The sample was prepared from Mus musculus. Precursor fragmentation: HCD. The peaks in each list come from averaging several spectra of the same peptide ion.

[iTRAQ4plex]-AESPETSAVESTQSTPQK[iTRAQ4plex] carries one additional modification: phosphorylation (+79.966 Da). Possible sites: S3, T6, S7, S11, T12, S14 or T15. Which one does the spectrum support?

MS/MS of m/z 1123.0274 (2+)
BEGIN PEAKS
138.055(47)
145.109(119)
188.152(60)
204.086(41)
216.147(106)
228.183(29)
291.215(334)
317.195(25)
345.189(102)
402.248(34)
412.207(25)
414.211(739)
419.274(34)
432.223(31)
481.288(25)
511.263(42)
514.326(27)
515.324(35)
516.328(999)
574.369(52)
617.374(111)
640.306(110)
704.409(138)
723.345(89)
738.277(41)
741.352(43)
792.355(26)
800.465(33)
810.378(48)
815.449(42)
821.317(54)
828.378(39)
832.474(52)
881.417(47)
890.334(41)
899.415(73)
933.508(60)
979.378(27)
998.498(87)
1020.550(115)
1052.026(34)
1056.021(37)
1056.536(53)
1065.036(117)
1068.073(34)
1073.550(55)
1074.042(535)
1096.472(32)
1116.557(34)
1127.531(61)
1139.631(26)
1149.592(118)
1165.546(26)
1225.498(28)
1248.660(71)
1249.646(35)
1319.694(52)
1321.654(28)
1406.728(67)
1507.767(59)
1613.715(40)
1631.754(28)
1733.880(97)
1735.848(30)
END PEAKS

The modification is placed on S3, which gives [iTRAQ4plex]-AES[Phospho]PETSAVESTQSTPQK[iTRAQ4plex]. b5 at 738.277, y13 at 1507.767 and y15 at 1733.880 can be explained by S3 but not by T6. A fit to y12 at 1406.728, y13 at 1507.767 and y15 at 1733.880 is obtained with S3 and not with S7. Ion evidence (y8 at 1020.550, y9 at 1149.592 and y15 at 1733.880) fits S3, not S11.

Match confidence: 0.99
Peak labels: {"cleaved tag": 145.109, "a1": 188.152, "b1": 216.147, "y1": 291.215, "a2": 317.195, "b2": 345.189, "y2-NH3": 402.248, "b3-H3PO4": 414.211, "y2": 419.274, "b4-H3PO4": 511.263, "y3": 516.328, "y4": 617.374, "b5-H3PO4": 640.306, "y5": 704.409, "b5": 738.277, "b6-H3PO4": 741.352, "y6-NH3": 815.449, "b6-H2O": 821.317, "b7-H3PO4": 828.378, "y6": 832.474, "b8-H3PO4": 899.415, "y7": 933.508, "b9-H3PO4": 998.498, "y8": 1020.550, "prec-H3PO4++": 1074.042, "b9": 1096.472, "b10-H3PO4": 1127.531, "y9": 1149.592, "y10": 1248.660, "y10 isotope": 1249.646, "y11": 1319.694, "y12": 1406.728, "y13": 1507.767, "b15-H3PO4": 1631.754, "y15": 1733.880}